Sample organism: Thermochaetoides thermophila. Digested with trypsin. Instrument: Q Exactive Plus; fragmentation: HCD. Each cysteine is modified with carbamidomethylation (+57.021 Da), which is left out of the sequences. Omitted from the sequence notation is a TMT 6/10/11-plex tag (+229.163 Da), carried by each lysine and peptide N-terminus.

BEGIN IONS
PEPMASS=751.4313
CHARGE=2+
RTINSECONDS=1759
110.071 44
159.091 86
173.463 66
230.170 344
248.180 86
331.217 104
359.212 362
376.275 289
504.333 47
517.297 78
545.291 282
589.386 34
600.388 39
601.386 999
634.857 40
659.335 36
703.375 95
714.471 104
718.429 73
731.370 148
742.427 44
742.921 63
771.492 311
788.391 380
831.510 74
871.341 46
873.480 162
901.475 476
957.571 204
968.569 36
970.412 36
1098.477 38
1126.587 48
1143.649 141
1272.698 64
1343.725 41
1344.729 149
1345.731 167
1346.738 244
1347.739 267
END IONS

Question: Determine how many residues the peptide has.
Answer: 8 residues in total.

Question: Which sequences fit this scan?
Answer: EWWGLPQK
ID confidence: firm, 99%

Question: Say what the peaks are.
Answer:
y1: 376.275
y2: 504.333
y3: 601.386
y4: 714.471
y5: 771.492
y6: 957.571
y7: 1143.649
b1: 359.212
b2: 545.291
b3: 731.370
b4: 788.391
b5: 901.475
b7: 1126.587
a1: 331.217
a2: 517.297
a3: 703.375
a5: 873.480
precursor-H2O^2: 742.427
precursor-NH3^2: 742.921
W immonium: 159.091
intact tag: 230.170

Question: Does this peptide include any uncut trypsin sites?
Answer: Missed cleavages: none.